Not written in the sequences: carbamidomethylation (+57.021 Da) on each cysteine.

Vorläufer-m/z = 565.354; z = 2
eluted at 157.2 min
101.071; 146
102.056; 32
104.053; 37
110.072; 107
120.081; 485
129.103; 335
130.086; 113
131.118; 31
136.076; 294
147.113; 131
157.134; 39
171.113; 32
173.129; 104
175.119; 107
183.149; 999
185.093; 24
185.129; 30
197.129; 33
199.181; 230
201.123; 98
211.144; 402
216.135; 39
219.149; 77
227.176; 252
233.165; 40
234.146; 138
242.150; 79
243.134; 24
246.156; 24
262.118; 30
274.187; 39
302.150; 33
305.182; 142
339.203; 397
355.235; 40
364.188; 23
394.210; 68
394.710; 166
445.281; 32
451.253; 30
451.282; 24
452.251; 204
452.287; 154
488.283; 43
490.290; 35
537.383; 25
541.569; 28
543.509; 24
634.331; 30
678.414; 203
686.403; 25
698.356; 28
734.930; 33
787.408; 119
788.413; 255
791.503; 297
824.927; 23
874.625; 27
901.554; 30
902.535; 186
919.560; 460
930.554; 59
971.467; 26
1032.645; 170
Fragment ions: 147.113 is y1 +K, 234.146 is y2 +S, 305.182 is y3 +A, 452.251 is y4 +F, 678.414 is y6 +LL, 791.503 is y7 +L, 919.560 is y8 +Q, 1032.645 is y9 +L, 211.144 is b2 +PL, 339.203 is b3 +Q, 452.287 is b4 +L, 129.103 is y1-H2O, 130.086 is y1-NH3, 216.135 is y2-H2O, 901.554 is y8-H2O, 902.535 is y8-NH3, 451.282 is y8-H2O^2+, 183.149 is a2, 199.181 is int LL-CO, 227.176 is int LL, 242.150 is int LQ, 355.235 is int LQL, 445.281 is int LLFA, 101.071 is imm Q, 120.081 is imm F
Proposed sequence: PLQLLLFASK [near certain]
PTMs: none
Neutral mass: 1128.693 Da
Order not fixed by the main ion series: none

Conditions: The analysed material came from Homo sapiens. Fragmentation was done with HCD.